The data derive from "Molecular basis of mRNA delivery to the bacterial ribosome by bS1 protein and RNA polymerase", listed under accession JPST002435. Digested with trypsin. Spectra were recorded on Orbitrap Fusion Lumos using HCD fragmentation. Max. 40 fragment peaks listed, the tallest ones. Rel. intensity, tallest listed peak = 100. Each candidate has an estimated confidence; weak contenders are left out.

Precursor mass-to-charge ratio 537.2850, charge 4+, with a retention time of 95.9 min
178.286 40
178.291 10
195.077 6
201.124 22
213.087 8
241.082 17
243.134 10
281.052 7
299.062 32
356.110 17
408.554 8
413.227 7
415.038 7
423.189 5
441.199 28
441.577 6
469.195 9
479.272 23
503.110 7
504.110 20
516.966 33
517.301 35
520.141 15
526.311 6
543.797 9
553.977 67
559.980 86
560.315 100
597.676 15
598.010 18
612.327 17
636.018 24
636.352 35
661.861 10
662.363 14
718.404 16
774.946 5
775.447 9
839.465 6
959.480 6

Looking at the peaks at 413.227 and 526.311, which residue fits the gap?
Subtraction gives 113.084, which matches the residue mass of leucine or isoleucine (L/I) (113.084).

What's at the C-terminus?
It is arginine (R).

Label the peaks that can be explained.
- 413.227: y(3) +HTR
- 526.311: y(4) +L
- 543.797: y(8)^2
- 612.327: y(9)^2 +H
- 408.554: y(9)^3
- 661.861: y(10)^2 +V
- 441.577: y(10)^3
- 718.404: y(11)^2 +L
- 479.272: y(11)^3
- 774.946: y(12)^2 +L
- 516.966: y(12)^3
- 839.465: y(13)^2 +E
- 559.980: y(13)^3
- 597.676: y(14)^3 +I
- 636.018: y(15)^3 +D
- 241.082: b(2) +(-17.03)-QE
- 356.110: b(3) +D
- 469.195: b(4) +I
- 213.087: a(2)
- 441.199: a(4)
- 517.301: y(12)^3 isotope
- 560.315: y(13)^3 isotope
- 598.010: y(14)^3 isotope
- 636.352: y(15)^3 isotope
- 662.363: y(10)^2 isotope
- 775.447: y(12)^2 isotope

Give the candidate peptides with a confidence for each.
(-17.03)-QEDIELLVHYFLHLHTR, confident, 99%

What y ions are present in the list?
y3, y4, y8, y9, y10, y11, y12, y13, y14 and y15.